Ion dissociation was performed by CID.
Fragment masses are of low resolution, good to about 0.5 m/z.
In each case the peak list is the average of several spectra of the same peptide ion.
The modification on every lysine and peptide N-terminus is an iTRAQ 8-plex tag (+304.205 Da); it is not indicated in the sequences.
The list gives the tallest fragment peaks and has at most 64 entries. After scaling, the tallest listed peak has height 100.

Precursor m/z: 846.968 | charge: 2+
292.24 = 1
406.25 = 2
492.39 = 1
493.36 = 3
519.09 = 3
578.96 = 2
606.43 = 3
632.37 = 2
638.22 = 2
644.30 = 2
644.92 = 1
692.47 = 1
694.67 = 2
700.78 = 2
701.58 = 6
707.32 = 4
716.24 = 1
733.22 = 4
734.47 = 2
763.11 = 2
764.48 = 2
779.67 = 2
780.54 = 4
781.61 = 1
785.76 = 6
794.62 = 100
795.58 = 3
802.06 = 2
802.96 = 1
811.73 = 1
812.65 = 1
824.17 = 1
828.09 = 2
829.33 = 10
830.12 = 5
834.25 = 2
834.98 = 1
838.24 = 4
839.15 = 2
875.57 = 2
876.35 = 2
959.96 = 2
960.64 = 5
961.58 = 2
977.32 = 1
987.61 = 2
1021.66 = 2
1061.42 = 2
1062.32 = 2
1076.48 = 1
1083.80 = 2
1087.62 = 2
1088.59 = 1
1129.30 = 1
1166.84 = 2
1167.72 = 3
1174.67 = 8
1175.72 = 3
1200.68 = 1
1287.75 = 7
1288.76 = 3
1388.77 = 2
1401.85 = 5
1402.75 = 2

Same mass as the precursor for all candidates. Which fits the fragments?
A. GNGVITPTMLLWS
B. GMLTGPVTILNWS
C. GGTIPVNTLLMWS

B
b and y ions that find a matching peak: 6 for A, 16 for B and 3 for C.

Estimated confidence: 99%
Identified fragments: [(519.09, "y4"), (632.37, "y5"), (733.22, "y6"), (493.36, "b2"), (606.43, "b3"), (707.32, "b4"), (764.48, "b5"), (960.64, "b7"), (1174.67, "b9"), (1287.75, "b10"), (1401.85, "b11"), (961.58, "b7 isotope"), (1175.72, "b9 isotope"), (1288.76, "b10 isotope"), (1402.75, "b11 isotope")]